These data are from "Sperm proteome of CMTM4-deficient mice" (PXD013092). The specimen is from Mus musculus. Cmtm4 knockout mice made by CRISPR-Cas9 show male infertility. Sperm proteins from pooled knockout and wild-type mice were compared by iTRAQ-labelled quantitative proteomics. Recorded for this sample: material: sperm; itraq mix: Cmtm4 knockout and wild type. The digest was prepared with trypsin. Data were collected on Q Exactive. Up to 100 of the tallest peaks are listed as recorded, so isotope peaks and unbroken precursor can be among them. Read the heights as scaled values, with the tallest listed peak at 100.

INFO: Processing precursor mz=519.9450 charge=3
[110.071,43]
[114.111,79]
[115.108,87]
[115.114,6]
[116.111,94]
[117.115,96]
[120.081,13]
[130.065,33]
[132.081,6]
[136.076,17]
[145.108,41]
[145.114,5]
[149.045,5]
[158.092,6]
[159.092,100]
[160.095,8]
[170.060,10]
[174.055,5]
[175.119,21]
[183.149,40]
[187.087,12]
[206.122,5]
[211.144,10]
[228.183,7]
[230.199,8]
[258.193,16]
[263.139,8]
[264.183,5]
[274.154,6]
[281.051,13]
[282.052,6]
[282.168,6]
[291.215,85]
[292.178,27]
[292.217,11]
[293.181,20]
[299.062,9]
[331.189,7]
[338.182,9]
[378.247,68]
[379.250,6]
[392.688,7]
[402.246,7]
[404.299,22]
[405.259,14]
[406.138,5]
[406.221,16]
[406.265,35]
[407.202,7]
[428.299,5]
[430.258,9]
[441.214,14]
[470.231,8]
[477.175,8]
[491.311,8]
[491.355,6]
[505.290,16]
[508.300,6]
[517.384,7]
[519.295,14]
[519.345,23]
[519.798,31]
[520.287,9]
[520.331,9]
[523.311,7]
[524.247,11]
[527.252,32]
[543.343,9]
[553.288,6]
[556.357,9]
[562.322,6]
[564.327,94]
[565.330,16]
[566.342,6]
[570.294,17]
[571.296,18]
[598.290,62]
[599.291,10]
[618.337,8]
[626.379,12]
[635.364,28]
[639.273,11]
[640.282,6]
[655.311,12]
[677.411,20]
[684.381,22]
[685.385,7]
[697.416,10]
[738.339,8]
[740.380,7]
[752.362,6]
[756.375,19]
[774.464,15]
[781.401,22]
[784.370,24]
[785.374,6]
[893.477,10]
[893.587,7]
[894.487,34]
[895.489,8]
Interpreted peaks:
291.22 → y1
378.25 → y2
564.33 → y3
677.41 → y4
774.46 → y5
282.17 → b1
470.23 → b3
527.25 → b4
598.29 → b5
784.37 → b6
392.69 → b6^2
441.21 → b7^2
274.15 → y3-17^2
570.29 → a5
756.38 → a6
110.07 → imm. H
159.09 → imm. W
145.11 → intact tag
114.11 → reporter ion
115.11 → reporter ion
115.11 → reporter ion
116.11 → reporter ion
117.12 → reporter ion
160.10 → imm. W+i
292.22 → y1+i
379.25 → y2+i
565.33 → y3+i
599.29 → b5+i
785.37 → b6+i
Peptide: [iTRAQ4plex]-HGMGAWPIWSK[iTRAQ4plex] (near certain, 99%)
Chemical formula: C68[13C]6H108N18[15N]2O15S | Calculated mass: 1556.8166 Da | Mass error: -2.2 ppm | Matched intensity: 55% | Bond coverage: 9 of 10 | Protein's organism: Mus musculus | Precursor neutral mass: 1556.813 Da | Order taken from the database: G2-M3